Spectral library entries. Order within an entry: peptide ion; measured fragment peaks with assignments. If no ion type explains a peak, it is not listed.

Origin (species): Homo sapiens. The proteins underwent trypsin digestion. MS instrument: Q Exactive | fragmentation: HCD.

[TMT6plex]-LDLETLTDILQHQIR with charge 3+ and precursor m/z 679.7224
158.093 : 5 y1-17
175.119 : 22 y1
187.144 : 11 int(TL-28)
197.129 : 7 int(TL-18)
215.140 : 6 int(TL)
217.082 : 6 int(TD)
230.171 : 17 tag ion
242.150 : 4 int(LQ)
266.125 : 19 int(QH)
277.164 : 7 y4^2
288.203 : 11 y2
312.156 : 4 int(LTD-18)
315.260 : 5 a1
330.166 : 7 int(LTD)
343.255 : 11 b1
379.210 : 8 int(LQH)
394.183 : 5 int(QHQ)
399.235 : 7 y3-17
416.262 : 19 y3
458.281 : 63 b2
507.268 : 6 int(LQHQ)
536.295 : 12 y4-17
543.372 : 5 a3
553.321 : 53 y4
571.366 : 46 b3
664.353 : 14 y5-17
672.414 : 15 a4
681.380 : 51 y5
700.409 : 100 b4
773.462 : 13 a5
777.438 : 4 y6-17
783.446 : 51 b5-18
794.464 : 53 y6
801.457 : 77 b5
896.532 : 7 b6-18
907.548 : 26 y7
914.541 : 15 b6
1005.550 : 5 y8-17
1022.575 : 30 y8
1106.595 : 5 y9-17
1112.604 : 7 b8-18
1123.623 : 32 y9
1130.615 : 56 b8
1236.707 : 5 y10
1243.704 : 5 b9
Chance of being right: 99%

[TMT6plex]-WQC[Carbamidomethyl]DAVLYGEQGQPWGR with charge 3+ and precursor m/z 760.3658
133.043 : 10 C(cam) immonium
136.076 : 46 Y immonium
159.092 : 9 W immonium
175.119 : 28 y1
186.087 : 8 int(QG)
187.071 : 10 int(DA)
221.092 : 8 int(YG)
230.170 : 51 tag ion
232.140 : 20 y2
256.144 : 11 int(PW-28)
276.065 : 8 int(C[Carbamidomethyl]D)
284.139 : 15 int(PW)
289.096 : 10 int(QC[Carbamidomethyl])
416.249 : 13 b1
498.246 : 23 y4-17
515.272 : 68 y4
544.308 : 32 b2
700.353 : 31 y6
811.386 : 12 y7-17
819.366 : 94 b4
828.413 : 19 y7
862.411 : 9 a5
890.403 : 100 b5
957.454 : 11 y8
961.474 : 15 a6
989.472 : 70 b6
1014.475 : 43 y9
1102.554 : 25 b7
1177.539 : 27 y10
1290.623 : 12 y11
Chance of being right: 99%

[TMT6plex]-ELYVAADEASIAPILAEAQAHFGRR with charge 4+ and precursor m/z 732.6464
136.075 : 6 Y immonium
143.081 : 7 int(AA)
169.096 : 6 int(AP)
173.127 : 8 int(SI-28)
175.118 : 18 y1
183.150 : 20 int(PI-28)
187.072 : 8 int(AD)
201.124 : 6 int(SI)
211.145 : 13 int(PI)
217.083 : 7 int(DE-28)
230.171 : 9 tag ion
245.077 : 25 int(DE)
258.109 : 17 int(AAD)
282.182 : 7 int(IAP)
316.115 : 10 int(ADE)
324.229 : 8 int(PIL)
331.219 : 6 y2
359.214 : 17 b1
395.266 : 7 int(IAPI)
444.302 : 4 a2
471.755 : 11 y8^2
472.298 : 37 b2
571.796 : 6 y10^2
607.368 : 9 a3
619.825 : 5 y11-17^2
628.337 : 13 y11^2
635.362 : 100 b3
655.344 : 5 y5-17
684.879 : 4 y12^2
706.436 : 7 a4
724.895 : 11 y13-17^2
726.378 : 5 y6-17
734.430 : 97 b4
760.416 : 6 y14-17^2
768.925 : 51 y14^2
805.468 : 58 b5
825.467 : 24 y15^2
868.983 : 46 y16^2
876.505 : 22 b6
895.498 : 5 y17-18^2
904.501 : 28 y17^2
925.476 : 8 y8-17
942.503 : 6 y8
960.018 : 6 y18-18^2
969.023 : 6 y18^2
991.532 : 33 b7
1026.537 : 8 y19^2
1054.520 : 7 y9-17
1120.570 : 6 b8
1125.558 : 12 y10-17
1142.584 : 5 y10
1238.641 : 8 y11-17
1260.633 : 12 b10-18
1448.780 : 8 y13-17
Chance of being right: 99%

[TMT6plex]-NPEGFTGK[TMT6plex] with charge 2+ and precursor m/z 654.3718
120.081 : 4 F immonium
230.170 : 100 tag ion
316.218 : 27 a1
344.213 : 62 b1
376.275 : 22 y1
433.296 : 17 y2
534.344 : 23 y3
542.315 : 6 a3
570.309 : 9 b3
627.331 : 6 b4
645.859 : 8 p-17^2
681.413 : 8 y4
738.435 : 27 y5
746.406 : 6 a5
774.400 : 3 b5
867.475 : 4 y6
932.472 : 7 b7
964.530 : 50 y7
Chance of being right: 99%

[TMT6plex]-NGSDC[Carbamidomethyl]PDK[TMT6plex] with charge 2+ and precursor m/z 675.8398
230.170 : 85 tag ion
316.218 : 6 a1
344.213 : 23 b1
376.275 : 100 y1
401.235 : 6 b2
488.265 : 9 b3
588.354 : 29 y3
603.294 : 91 b4
667.329 : 8 p-17^2
735.329 : 18 a5
748.385 : 39 y4
763.324 : 8 b5
845.404 : 6 y5-18
950.445 : 5 y6
958.377 : 8 b7-17
975.403 : 41 b7
Chance of being right: 99%

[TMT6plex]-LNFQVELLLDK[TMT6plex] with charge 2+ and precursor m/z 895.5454
120.081 : 4 F immonium
229.119 : 1 int(VE)
230.170 : 100 tag ion
276.135 : 1 int(FQ)
315.260 : 21 a1
342.203 : 2 int(VEL)
343.255 : 26 b1
359.250 : 1 y1-17
375.204 : 1 int(FQV)
376.276 : 87 y1
390.178 : 4 int(NFQ)
429.303 : 4 a2
457.297 : 31 b2
489.246 : 2 int(NFQV)
491.303 : 20 y2
576.372 : 19 a3
604.384 : 16 y3
704.429 : 12 a4
717.471 : 16 y4
732.425 : 44 b4
803.499 : 7 a5
830.558 : 14 y5
831.492 : 20 b5
887.029 : 7 p-17^2
932.541 : 4 a6
943.510 : 1 b6-17
959.603 : 12 y6
960.533 : 33 b6
1045.625 : 4 a7
1058.666 : 9 y7
1073.620 : 24 b7
1186.707 : 18 b8
1271.789 : 2 a9
1299.788 : 4 b9
1333.797 : 4 y9
1397.793 : 2 b10-17
1414.814 : 13 b10
1447.836 : 4 y10
Chance of being right: 99%